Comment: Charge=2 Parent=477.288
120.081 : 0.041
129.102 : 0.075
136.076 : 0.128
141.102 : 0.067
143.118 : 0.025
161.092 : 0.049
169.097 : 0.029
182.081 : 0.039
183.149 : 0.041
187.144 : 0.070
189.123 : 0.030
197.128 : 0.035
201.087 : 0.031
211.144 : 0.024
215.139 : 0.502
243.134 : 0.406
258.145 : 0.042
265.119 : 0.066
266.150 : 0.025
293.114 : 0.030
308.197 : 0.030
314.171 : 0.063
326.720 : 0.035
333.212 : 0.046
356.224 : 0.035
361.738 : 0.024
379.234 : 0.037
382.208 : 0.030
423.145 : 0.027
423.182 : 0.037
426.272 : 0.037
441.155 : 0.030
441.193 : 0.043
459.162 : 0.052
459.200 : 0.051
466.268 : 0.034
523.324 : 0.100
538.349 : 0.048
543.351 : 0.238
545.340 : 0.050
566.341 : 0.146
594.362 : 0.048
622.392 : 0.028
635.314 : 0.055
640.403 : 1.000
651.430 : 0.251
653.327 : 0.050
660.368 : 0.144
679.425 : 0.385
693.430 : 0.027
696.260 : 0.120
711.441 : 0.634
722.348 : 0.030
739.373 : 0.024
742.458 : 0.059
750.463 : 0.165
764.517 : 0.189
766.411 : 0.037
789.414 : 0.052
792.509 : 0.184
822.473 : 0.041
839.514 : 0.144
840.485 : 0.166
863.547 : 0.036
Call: LEAPPISKV - firm
Monoisotopic mass: 952.5593 Da
Explained intensity: 53%
Bonds covered: 5 of 8
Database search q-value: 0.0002
From protein: Protein AHNAK2 (AHNAK2, Q8IVF2)
Protein's organism: Homo sapiens
Measured neutral mass: 952.561 Da
Peak identities: 640.403 = y6; 711.441 = y7; 215.139 = a2; 243.134 = b2; 543.351 = y5; 840.485 = y8; 523.324 = PPISK internal; 141.102 = AP-CO internal; 314.171 = b3; 333.212 = y3; 183.149 = PI-CO internal; 822.473 = y8-H2O; 426.272 = PISK internal; 379.234 = APPI internal; 356.224 = y7^2+; 201.087 = EA internal; 308.197 = PPI internal; 169.097 = AP internal; 622.392 = y6-H2O; 693.430 = y7-H2O; 266.150 = APP internal; 211.144 = PI internal

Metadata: The sample was prepared from Homo sapiens. The sample: material: primary tumor tissue (large intestine); clinical group: mucinous adenocarcinoma; extract: HLA class I peptides (W6/32 immunoprecipitation). Sample preparation did not include digestion with a protease. Acquired on Orbitrap Ascend.